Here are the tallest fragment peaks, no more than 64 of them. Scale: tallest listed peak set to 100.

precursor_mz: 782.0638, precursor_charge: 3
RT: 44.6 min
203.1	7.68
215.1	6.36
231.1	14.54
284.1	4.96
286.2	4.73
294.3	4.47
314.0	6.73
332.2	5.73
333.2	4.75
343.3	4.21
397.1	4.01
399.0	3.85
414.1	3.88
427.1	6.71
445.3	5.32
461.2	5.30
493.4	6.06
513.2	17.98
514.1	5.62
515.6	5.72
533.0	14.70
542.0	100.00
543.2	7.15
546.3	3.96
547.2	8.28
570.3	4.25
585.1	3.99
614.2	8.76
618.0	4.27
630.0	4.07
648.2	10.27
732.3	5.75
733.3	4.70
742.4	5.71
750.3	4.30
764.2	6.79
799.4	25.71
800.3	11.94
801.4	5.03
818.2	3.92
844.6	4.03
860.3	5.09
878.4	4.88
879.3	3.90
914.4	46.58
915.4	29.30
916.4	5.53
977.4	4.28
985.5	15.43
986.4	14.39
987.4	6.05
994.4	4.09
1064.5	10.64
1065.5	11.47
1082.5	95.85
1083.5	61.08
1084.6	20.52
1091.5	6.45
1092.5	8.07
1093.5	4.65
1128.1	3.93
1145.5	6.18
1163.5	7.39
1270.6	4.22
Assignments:
| m/z | ion |
|---|---|
| 203.1 | a2+ |
| 231.1 | b2+ |
| 286.2 | y2-NH3+ |
| 314.0 | b3-H2O+ |
| 332.2 | b3+ |
| 427.1 | b4-H2O+ |
| 513.2 | y4+ |
| 514.1 | y4+ isotope |
| 542.0 | y10++ |
| 546.3 | b5+ |
| 547.2 | b10++ |
| 585.1 | b6-H2O+ |
| 614.2 | y5+ |
| 732.3 | b7-H2O+ |
| 742.4 | y6+ |
| 750.3 | b7+ |
| 799.4 | y7+ |
| 800.3 | y7+ isotope |
| 860.3 | b8-H2O+ |
| 878.4 | b8+ |
| 914.4 | y8+ |
| 915.4 | y8+ isotope |
| 977.4 | b9+ |
| 985.5 | y9+ |
| 1064.5 | y10-H2O+ or a10+ |
| 1065.5 | y10-NH3+ |
| 1082.5 | y10+ |
| 1083.5 | y10+ isotope |
| 1092.5 | b10+ |
| 1093.5 | b10+ isotope |
| 1145.5 | b11-H2O+ |
| 1163.5 | b11+ |
Candidate sequences:
  TETITGFQVDAVPAN[+0.9840]GQTPIQR [90%]
Mods: deamidation on N15
Calculated mass: 2343.1707 Da
Mass error: -0.5 ppm
Bonds covered: 15 of 21
Precursor neutral mass: 2343.170 Da
Order not shown by the fragments: T1-E2, I4-T5, G6-F7, P19-R22

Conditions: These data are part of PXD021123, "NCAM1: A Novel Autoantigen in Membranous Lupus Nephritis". The sample is from Homo sapiens. The peptides result from digestion with trypsin. MS/MS acquired on Orbitrap Fusion Lumos. The fragment scans are low resolution (about ±0.5 m/z).